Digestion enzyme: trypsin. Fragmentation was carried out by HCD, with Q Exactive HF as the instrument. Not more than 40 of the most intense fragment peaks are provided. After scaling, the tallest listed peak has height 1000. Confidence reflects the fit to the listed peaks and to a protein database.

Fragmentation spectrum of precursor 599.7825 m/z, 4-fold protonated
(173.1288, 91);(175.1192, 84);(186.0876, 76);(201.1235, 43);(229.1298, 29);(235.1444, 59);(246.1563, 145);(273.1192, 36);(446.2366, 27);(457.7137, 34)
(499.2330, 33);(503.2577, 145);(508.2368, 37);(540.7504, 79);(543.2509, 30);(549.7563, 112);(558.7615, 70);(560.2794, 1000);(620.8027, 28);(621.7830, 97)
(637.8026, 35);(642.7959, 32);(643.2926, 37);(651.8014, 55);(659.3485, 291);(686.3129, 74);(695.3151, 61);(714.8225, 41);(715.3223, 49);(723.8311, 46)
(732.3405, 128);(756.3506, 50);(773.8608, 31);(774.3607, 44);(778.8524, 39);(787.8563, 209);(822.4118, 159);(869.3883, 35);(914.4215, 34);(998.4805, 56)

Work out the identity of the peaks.
* 175.1192 = y1 +R
* 246.1563 = y2 +A
* 446.2366 = y4 +AE
* 503.2577 = y5 +G
* 560.2794 = y6 +G
* 659.3485 = y7 +V
* 822.4118 = y8 +Y
* 756.3506 = b6
* 914.4215 = b8 +SA
* 457.7137 = b8^2
* 508.2368 = b9^2 +T
* 558.7615 = b10^2 +T
* 651.8014 = b11^2 +W
* 695.3151 = b12^2 +S
* 723.8311 = b13^2 +G
* 787.8563 = b14^2 +Q
* 869.3883 = b15^2 +Y
* 229.1298 = y2-NH3
* 543.2509 = y6-NH3
* 499.2330 = b9-H2O^2
* 549.7563 = b10-H2O^2
* 642.7959 = b11-H2O^2
* 643.2926 = b11-NH3^2
* 686.3129 = b12-H2O^2
* 714.8225 = b13-H2O^2
* 715.3223 = b13-NH3^2
* 778.8524 = b14-H2O^2
* 186.0876 = int NA
* 273.1192 = int SGQ

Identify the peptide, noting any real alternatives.
NYRNAHSATTWSGQYVGGAEAR
P(correct): 99%

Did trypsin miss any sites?
1 found, after R3.

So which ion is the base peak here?
That peak, m/z 560.2794, is y6: the last 6 residues (GGAEAR), charge 1+.

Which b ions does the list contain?
b6, b8, b9, b10, b11, b12, b13, b14 and b15.